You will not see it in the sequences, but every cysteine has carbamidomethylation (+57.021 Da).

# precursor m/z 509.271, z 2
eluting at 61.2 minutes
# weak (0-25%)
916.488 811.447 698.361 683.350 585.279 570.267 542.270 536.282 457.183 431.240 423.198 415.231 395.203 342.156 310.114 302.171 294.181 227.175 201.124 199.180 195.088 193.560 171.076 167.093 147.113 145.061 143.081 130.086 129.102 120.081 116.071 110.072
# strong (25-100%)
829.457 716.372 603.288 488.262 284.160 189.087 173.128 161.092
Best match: TSLLN(+0.98)GHFK
Match probability: 0.99
Molecular formula: C46H72N12O14
Explained intensity: 87%
Source protein: Inter-alpha-trypsin inhibitor heavy chain H1 (ITIH1, P19827)
Location: 249-257
Protein's organism: Homo sapiens
Neutral mass: 1016.527 Da
Peak assignments:
110.072,immonium H
120.081,immonium F
129.102,y_1-18
130.086,y_1-17
147.113,y_1
161.092,a_2
167.093,int. GH-28
171.076,b_2-18
173.128,int. SL-28
189.087,b_2
195.088,int. GH
199.180,int. LL-28
201.124,int. SL
227.175,int. LL
284.160,b_3-18
294.181,y_2
302.171,b_3
310.114,int. N(+0.98)GH
342.156,int. GHF
415.231,y_7(2+)
423.198,int. LN(+0.98)GH
431.240,y_3
457.183,int. N(+0.98)GHF
488.262,y_4
603.288,y_5
716.372,y_6
829.457,y_7
916.488,y_8

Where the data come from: Species sampled: Homo sapiens. Sample conditions: extract: depleted plasma, basic reversed-phase peptide fraction; fraction: 1. Precursor fragmentation: HCD.